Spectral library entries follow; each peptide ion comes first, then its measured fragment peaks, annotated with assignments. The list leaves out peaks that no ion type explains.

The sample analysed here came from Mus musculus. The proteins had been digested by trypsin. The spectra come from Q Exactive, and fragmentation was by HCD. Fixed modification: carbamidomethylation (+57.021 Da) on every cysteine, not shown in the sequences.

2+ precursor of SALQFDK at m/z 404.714
60.05 [188] <a1>; 84.05 [106] <imm(Q-NH3)>; 84.08 [298] <imm(K-NH3)>; 86.10 [1000] <imm(L/I)>; 88.04 [85] <imm(D)>; 101.07 [89] <imm(Q)>; 120.08 [221] <imm(F)>; 129.10 [283] <y1-H2O>
130.09 [138] <y1-NH3>; 131.08 [698] <a2>; 147.11 [293] <y1>; 159.08 [344] <b2>; 244.17 [72] <a3>; 262.14 [80] <y2>; 317.16 [48] <y5-NH3++>; 409.21 [147] <y3>
519.26 [38] <y4-H2O>; 520.24 [70] <y4-NH3>; 537.27 [61] <y4>; 650.35 [126] <y5>
Estimated confidence: high

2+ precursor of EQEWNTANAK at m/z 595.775
84.05 [448] <imm(E-H2O)>; 84.08 [273] <imm(K-NH3)>; 101.07 [227] <imm(Q)>; 102.06 [456] <a1>; 129.10 [617] <y1-H2O>; 130.09 [268] <y1-NH3>; 147.11 [444] <y1>; 159.09 [734] <imm(W)>
240.10 [1000] <b2-H2O>; 241.08 [259] <b2-NH3>; 258.11 [212] <b2>; 332.19 [222] <y3>; 369.14 [221] <b3-H2O>; 403.23 [367] <y4>; 504.28 [318] <y5>; 601.30 [282] <y6-NH3>
618.32 [555] <y6>; 804.40 [485] <y7>
Estimated confidence: high